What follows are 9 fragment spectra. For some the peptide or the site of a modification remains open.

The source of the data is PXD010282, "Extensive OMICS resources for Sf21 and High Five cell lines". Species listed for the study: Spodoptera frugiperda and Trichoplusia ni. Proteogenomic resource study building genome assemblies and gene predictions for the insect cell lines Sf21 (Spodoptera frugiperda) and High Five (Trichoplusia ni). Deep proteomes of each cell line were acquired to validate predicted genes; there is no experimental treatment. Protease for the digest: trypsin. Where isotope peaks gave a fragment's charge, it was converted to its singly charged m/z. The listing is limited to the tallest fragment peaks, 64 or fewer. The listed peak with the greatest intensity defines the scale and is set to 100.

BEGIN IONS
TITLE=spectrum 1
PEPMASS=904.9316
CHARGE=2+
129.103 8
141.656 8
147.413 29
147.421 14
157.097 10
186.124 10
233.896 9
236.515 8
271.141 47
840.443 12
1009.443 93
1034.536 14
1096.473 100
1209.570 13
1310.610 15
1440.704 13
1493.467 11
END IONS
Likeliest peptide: GVNVETISP[Oxidation]GDESTYPK
Assignment confidence: very low, 35%
Fragment assignments:
- 1009.443: y9
- 1096.473: y10
- 1209.570: y11
- 1310.610: y12
- 157.097: b2
- 271.141: b3
- 129.103: a2

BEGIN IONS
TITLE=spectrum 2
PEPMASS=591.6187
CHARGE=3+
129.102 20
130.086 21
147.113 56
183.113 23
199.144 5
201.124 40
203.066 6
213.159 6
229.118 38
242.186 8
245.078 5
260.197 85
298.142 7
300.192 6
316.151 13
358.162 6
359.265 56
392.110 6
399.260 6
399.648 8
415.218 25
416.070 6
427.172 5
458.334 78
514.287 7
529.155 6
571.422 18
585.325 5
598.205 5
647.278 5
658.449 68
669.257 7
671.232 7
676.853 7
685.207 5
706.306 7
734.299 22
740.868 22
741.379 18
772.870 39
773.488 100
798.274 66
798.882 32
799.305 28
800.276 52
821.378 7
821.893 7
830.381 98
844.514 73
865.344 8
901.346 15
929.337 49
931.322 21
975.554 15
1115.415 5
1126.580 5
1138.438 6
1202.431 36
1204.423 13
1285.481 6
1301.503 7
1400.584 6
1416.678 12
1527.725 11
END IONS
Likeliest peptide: LDEM[Oxidation]AAEMADSIVVLK, carrying a sodium ion in place of a proton (+21.982 Da) at an undetermined site
Assignment confidence: fairly high, 90%
Fragment assignments:
- 147.113: y1
- 260.197: y2
- 359.265: y3
- 458.334: y4
- 571.422: y5
- 658.449: y6
- 844.514: y8
- 975.554: y9
- 1126.580: y10
- 772.870: y14²⁺
- 830.381: y15²⁺
- 229.118: b2
- 358.162: b3
- 647.278: b6
- 929.337: b8
- 1202.431: b11
- 129.102: y1-H2O
- 130.086: y1-NH3
- 242.186: y2-H2O
- 740.868: y14-CH4SO²⁺
- 821.378: y15-H2O²⁺
- 734.299: b7-CH4SO
- 865.344: b8-CH4SO
- 1138.438: b11-CH4SO
- 201.124: a2
- 901.346: a8
- 199.144: int VV
- 203.066: int DS
- 213.159: int IV
- 245.078: int DE
- 298.142: int DSI-H2O
- 300.192: int SIV
- 316.151: int DSI
- 392.110: int DEM[Oxidation]
- 399.260: int SIVV
- 415.218: int DSIV

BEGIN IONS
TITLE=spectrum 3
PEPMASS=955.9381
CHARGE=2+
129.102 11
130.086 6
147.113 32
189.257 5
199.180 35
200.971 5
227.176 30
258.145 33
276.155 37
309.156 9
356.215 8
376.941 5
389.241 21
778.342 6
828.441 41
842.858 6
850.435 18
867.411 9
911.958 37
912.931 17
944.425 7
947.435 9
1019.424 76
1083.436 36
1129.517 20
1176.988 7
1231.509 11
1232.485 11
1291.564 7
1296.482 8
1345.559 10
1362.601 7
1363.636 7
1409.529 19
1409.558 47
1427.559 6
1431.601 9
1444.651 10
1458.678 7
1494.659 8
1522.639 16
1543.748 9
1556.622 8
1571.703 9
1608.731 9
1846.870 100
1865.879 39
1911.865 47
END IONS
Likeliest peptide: ILEEAM[Oxidation]ENDPDNLIEK and a sodium ion in place of a proton (+21.982 Da), position not fixed by the fragments
Assignment confidence: low, 40%
Fragment assignments:
- 147.113: y1
- 276.155: y2
- 389.241: y3
- 828.441: y7
- 778.342: y13²⁺
- 842.858: y14²⁺
- 227.176: b2
- 356.215: b3
- 1083.436: b9
- 1409.558: b12
- 1522.639: b13
- 129.102: y1-H2O
- 130.086: y1-NH3
- 258.145: y2-H2O
- 1231.509: b11-CH4SO
- 1345.559: b12-CH4SO
- 199.180: a2
- 947.435: precursor-NH3²⁺

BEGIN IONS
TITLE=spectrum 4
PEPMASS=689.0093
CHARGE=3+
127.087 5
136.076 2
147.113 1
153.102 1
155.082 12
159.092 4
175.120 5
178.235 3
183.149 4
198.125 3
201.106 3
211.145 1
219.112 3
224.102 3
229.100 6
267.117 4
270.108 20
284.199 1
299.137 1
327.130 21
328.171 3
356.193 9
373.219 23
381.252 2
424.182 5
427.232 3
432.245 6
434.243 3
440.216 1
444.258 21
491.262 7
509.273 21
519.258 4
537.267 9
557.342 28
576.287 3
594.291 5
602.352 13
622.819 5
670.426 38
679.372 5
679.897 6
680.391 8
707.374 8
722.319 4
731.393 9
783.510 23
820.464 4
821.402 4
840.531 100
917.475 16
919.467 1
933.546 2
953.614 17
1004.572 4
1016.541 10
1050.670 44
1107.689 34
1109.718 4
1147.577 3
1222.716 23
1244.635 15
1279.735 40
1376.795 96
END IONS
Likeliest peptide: YMSSGPVVPMVWEGLN[Deamidated]AVK
Assignment confidence: medium, 80%
Fragment assignments:
- 147.113: y1
- 432.245: y4
- 602.352: y6
- 731.393: y7
- 917.475: y8
- 1016.541: y9
- 1147.577: y10
- 1244.635: y11
- 622.819: y11²⁺
- 722.319: b7
- 267.117: a2
- 136.076: immonium Y
- 159.092: immonium W

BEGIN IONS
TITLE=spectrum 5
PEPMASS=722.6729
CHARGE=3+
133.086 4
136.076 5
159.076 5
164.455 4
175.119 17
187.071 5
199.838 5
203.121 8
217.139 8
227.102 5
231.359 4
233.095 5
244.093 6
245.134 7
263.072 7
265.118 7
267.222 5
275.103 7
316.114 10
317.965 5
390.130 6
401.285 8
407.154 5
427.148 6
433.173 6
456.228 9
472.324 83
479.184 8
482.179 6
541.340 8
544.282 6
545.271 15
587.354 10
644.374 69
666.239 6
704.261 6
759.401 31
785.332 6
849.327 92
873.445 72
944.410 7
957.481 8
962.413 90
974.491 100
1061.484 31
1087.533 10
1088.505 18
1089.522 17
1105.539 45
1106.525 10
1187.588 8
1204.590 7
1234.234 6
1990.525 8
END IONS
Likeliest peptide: MLMDPM[Oxidation]GGIVMTNDGN[Deamidated]AILR
Assignment confidence: low, 45%
Other possibilities: MLM[Oxidation]DPMGGIVMTNDGN[Deamidated]AILR, low, 45%
The fragments leave the site open.
Fragment assignments under the best match:
- 175.119: y1
- 401.285: y3
- 472.324: y4
- 587.354: y5
- 644.374: y6
- 759.401: y7
- 873.445: y8
- 974.491: y9
- 1105.539: y10
- 1204.590: y11
- 245.134: b2
- 849.327: b8
- 962.413: b9
- 1061.484: b10
- 1087.533: y10-H2O
- 1088.505: y10-NH3
- 1187.588: y11-NH3
- 785.332: b8-CH4SO
- 944.410: b9-H2O
- 217.139: a2
- 159.076: int N[Deamidated]A-CO
- 187.071: int N[Deamidated]A
- 233.095: int MT
- 244.093: int GN[Deamidated]A

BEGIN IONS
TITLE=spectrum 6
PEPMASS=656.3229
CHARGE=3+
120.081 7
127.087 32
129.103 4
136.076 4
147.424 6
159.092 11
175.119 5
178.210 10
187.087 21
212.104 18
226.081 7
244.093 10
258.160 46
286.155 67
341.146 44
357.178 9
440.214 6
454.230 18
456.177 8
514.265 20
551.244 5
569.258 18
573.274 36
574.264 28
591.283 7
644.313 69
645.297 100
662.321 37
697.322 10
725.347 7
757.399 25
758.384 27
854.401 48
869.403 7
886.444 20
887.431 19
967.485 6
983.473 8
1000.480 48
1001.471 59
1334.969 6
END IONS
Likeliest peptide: unknown

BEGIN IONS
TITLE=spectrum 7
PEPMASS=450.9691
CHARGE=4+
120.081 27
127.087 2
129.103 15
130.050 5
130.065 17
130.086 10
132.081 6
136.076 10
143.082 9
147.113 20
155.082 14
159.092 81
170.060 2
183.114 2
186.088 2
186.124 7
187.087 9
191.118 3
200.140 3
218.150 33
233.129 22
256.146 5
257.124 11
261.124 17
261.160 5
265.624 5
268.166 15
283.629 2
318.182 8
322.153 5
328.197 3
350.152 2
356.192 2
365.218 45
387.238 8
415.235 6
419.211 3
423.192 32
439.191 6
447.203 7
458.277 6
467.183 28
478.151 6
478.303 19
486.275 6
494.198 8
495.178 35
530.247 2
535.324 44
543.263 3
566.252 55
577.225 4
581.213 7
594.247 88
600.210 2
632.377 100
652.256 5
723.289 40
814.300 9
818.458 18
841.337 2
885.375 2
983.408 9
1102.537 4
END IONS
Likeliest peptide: AANVDVEPYWPGLFAK with an aluminium ion in place of three protons (+23.958 Da); the site is not settled
Assignment confidence: fairly high, 90%
Fragment assignments:
- 147.113: y1
- 218.150: y2
- 365.218: y3
- 183.114: y3²⁺
- 478.303: y4
- 535.324: y5
- 268.166: y5²⁺
- 632.377: y6
- 818.458: y7
- 143.082: b2
- 257.124: b3
- 356.192: b4
- 495.178: b5
- 594.247: b6
- 723.289: b7
- 983.408: b9
- 129.103: y1-H2O
- 130.086: y1-NH3
- 200.140: y2-H2O
- 478.151: b5-NH3
- 577.225: b6-NH3
- 328.197: a4
- 467.183: a5
- 566.252: a6
- 127.087: int PG-CO
- 155.082: int PG
- 186.088: int AN
- 233.129: int PY-CO
- 261.124: int PY
- 261.160: int LF
- 318.182: int GLF
- 322.153: int YW-CO
- 350.152: int YW
- 415.235: int PGLF
- 447.203: int PYW
- 486.275: int PGLFA
- 120.081: immonium F
- 136.076: immonium Y
- 159.092: immonium W

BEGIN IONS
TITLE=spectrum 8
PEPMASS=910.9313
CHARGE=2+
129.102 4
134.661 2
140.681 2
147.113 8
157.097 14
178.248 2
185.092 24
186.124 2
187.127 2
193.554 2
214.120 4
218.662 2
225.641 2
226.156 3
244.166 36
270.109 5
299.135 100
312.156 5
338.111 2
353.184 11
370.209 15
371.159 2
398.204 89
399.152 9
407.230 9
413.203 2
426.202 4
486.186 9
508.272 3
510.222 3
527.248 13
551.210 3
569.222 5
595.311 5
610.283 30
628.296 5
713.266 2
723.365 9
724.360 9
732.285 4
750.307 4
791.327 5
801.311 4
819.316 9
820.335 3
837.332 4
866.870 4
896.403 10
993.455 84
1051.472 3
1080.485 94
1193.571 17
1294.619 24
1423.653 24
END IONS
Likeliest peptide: [Formyl]-GVNVETISPGDESTYPK
Assignment confidence: fairly high, 85%
Share of listed intensity explained: 86%
Fragment assignments:
- 147.113: y1
- 244.166: y2
- 407.230: y3
- 595.311: y5
- 896.403: y8
- 993.455: y9
- 1080.485: y10
- 1193.571: y11
- 1294.619: y12
- 1423.653: y13
- 185.092: b2
- 299.135: b3
- 398.204: b4
- 527.248: b5
- 628.296: b6
- 129.102: y1-H2O
- 226.156: y2-H2O
- 510.222: b5-NH3
- 610.283: b6-H2O
- 723.365: b7-H2O
- 157.097: a2
- 370.209: a4
- 186.124: int VN-CO
- 214.120: int VN
- 270.109: int PGD
- 399.152: int PGDE
- 486.186: int PGDES

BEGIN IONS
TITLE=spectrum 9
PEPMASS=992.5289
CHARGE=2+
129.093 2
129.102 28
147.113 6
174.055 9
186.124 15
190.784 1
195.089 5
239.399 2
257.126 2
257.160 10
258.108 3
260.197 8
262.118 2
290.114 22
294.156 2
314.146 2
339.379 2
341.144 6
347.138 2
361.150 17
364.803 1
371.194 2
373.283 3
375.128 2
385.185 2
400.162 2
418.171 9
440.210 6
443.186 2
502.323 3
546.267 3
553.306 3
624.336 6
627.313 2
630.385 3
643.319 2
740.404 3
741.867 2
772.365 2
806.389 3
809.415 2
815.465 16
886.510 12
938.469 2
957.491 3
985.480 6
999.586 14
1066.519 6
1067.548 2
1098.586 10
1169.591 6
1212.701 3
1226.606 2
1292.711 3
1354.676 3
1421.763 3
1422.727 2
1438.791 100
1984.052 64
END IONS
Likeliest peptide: AW[Dioxidation]AGKPENVLAGQQELIK
Assignment confidence: fairly high, 90%
Share of listed intensity explained: 84%
Fragment assignments:
- 147.113: y1
- 260.197: y2
- 373.283: y3
- 502.323: y4
- 630.385: y5
- 815.465: y7
- 886.510: y8
- 999.586: y9
- 1212.701: y11
- 1438.791: y13
- 290.114: b2
- 361.150: b3
- 418.171: b4
- 546.267: b5
- 643.319: b6
- 772.365: b7
- 985.480: b9
- 1169.591: b11
- 1226.606: b12
- 1354.676: b13
- 741.867: b14²⁺
- 806.389: b15²⁺
- 129.102: y1-H2O
- 1421.763: y13-NH3
- 400.162: b4-H2O
- 262.118: a2
- 1984.052: precursor
- 186.124: int GK
- 257.126: int QQ
- 257.160: int AGK
- 258.108: int QE
- 314.146: int GQQ
- 341.144: int PEN
- 371.194: int QEL
- 385.185: int AGQQ
- 443.186: int GQQE
- 624.336: int PENVLA